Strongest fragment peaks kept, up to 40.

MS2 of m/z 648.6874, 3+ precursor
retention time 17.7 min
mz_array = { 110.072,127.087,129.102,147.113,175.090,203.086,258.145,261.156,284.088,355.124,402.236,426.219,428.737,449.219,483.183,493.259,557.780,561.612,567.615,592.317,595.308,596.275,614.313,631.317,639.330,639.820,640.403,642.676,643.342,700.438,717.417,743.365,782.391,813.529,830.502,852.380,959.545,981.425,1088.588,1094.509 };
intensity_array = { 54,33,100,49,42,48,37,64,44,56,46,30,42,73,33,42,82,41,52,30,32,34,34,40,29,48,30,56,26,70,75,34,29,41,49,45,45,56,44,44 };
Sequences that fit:
#1 KRGVAQSEEEIEEIAKK 0.90
Mods: none; Elemental formula: C82H142N24O30; Calculated mass: 1943.0324 Da; Precursor error: +4.1 ppm; Intensity explained: 30%; Bonds covered: 6 of 16; Precursor neutral mass: 1943.040 Da; Order not shown by the fragments: K1-E8, I14-K16
Labelled peaks: [(129.102, "y1-H2O"), (147.113, "y1"), (428.737, "b8 2+"), (493.259, "b9 2+"), (557.780, "b10 2+"), (717.417, "y6"), (743.365, "b13 2+"), (830.502, "y7"), (959.545, "y8"), (1088.588, "y9")]

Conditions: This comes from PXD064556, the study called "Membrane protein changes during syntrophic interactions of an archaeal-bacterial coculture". Species in the dataset: Nitratidesulfovibrio vulgaris str. Hildenborough and Methanococcus maripaludis S2. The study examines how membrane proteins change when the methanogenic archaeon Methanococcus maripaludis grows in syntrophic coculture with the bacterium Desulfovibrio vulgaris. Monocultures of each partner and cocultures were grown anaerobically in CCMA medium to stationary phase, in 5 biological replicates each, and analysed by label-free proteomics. Recorded for this sample: treatment: monoculture; material: whole cells; medium: CCMA medium, anaerobic, 37 °C; time: stationary phase. Digestion was done with trypsin. Instrument: Orbitrap Exploris 480, HCD.